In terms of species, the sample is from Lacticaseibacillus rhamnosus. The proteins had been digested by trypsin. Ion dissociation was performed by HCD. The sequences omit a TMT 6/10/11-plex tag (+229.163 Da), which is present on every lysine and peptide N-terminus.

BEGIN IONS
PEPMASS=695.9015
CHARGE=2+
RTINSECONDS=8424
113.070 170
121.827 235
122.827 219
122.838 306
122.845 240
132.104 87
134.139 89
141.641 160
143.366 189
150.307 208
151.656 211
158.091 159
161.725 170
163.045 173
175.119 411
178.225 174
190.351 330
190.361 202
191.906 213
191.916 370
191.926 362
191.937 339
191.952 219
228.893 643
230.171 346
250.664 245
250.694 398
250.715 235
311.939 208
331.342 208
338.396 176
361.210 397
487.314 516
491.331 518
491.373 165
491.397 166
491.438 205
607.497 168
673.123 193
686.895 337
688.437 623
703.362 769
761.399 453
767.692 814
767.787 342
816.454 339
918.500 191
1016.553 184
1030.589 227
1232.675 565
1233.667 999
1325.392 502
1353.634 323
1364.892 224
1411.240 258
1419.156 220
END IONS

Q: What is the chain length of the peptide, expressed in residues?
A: Residue count: 10.

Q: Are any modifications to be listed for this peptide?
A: No, none to report.

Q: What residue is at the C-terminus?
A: R (arginine).

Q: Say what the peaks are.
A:
- 175.119: y1 +R
- 688.437: y6
- 1030.589: y9 +IND
- 361.210: b1 +M
- 703.362: b4 +IND
- 816.454: b5 +L
- 1016.553: b7 +LS
- 158.091: y1-17
- 686.895: precursor-18^2
- 230.171: whole tag

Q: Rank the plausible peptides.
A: MINDLLSLSR
Match confidence: 98%